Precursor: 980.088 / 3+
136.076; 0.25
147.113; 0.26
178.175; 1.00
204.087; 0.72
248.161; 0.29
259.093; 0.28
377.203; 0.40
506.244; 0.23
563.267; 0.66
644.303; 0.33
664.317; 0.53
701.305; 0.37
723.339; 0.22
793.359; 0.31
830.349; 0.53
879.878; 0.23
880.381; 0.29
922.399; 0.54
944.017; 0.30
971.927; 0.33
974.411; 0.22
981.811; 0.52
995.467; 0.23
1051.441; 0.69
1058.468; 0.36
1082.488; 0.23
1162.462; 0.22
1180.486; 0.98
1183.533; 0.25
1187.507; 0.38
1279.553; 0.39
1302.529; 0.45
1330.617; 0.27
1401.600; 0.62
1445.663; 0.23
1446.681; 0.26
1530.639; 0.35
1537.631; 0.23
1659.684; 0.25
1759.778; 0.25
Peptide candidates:
1. EQSELDQDLEDVEEVEEEETGEETK | very high
Monoisotopic mass: 2937.2258 Da; Backbone bonds with an ion: 17 of 24; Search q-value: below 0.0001; Observed mass: 2937.242 Da; Order not fixed by the main ion series: E1-Q7, D8-L9
Peak assignments: 147.113 [y(1)+], 248.161 [y(2)+], 377.203 [y(3)+], 506.244 [y(4)+], 563.267 [y(5)+], 664.317 [y(6)+], 793.359 [y(7)+], 922.399 [y(8)+], 1051.441 [y(9)+], 1180.486 [y(10)+], 1279.553 [y(11)+], 1537.631 [y(13)+], 830.349 [b(7)+], 1058.468 [b(9)+], 1187.507 [b(10)+], 1302.529 [b(11)+], 1401.600 [b(12)+], 1530.639 [b(13)+], 1659.684 [b(14)+], 1162.462 [y(10)-H2O+], 974.411 [precursor-NH3+++], 259.093 [int(EE)]

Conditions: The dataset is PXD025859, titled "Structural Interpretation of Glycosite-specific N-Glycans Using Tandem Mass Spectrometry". Conditions of this sample: organism: Mus musculus; material: brain; treatment: untreated; extract: MAX glycopeptide enrichment. Digestion: trypsin. The mass spectrometer used was Orbitrap Fusion Lumos, with HCD as the fragmentation method.